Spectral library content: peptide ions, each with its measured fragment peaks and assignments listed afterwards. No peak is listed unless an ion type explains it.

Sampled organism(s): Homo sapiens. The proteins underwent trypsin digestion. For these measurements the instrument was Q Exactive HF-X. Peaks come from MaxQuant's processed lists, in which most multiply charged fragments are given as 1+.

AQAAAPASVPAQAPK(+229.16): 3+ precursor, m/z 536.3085
101.071, int 10 [imm(Q)]
172.108, int 3 [a2]
183.077, int 10 [b2-NH3]
200.103, int 27 [b2]
214.118, int 4 [int. AAA]
230.170, int 37 [intact tag]
237.168, int 14 [y2^2+]
238.119, int 15 [int. PAS-H2O]
240.134, int 6 [int. AAP]
256.129, int 10 [int. PAS]
271.141, int 19 [b3]
297.156, int 31 [int. PAQ]
311.172, int 3 [int. AAAP]
325.151, int 6 [b4-NH3]
342.177, int 8 [b4]
368.193, int 15 [int. PAQA]
376.276, int 39 [y1]
413.215, int 4 [b5]
473.329, int 100 [y2]
544.366, int 17 [y3]
655.398, int 6 [y4-NH3]
672.422, int 6 [y4]
840.515, int 15 [y6]
Estimated probability: 0.99

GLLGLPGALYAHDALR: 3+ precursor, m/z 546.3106
110.071, int 100 [imm(H)]
136.076, int 17 [imm(Y)]
143.118, int 43 [a2]
158.092, int 7 [y1-NH3]
171.113, int 20 [b2]
175.119, int 26 [y1]
226.119, int 54 [int. PGA]
242.150, int 6 [int. GAL]
313.223, int 5 [a4]
339.202, int 9 [int. LPGA]
341.218, int 4 [b4]
359.240, int 27 [y3]
474.268, int 12 [y4]
611.323, int 15 [y5]
682.363, int 38 [y6]
845.427, int 46 [y7]
958.510, int 5 [y8]
1029.547, int 5 [y9]
1086.568, int 19 [y10]
Estimated probability: 0.99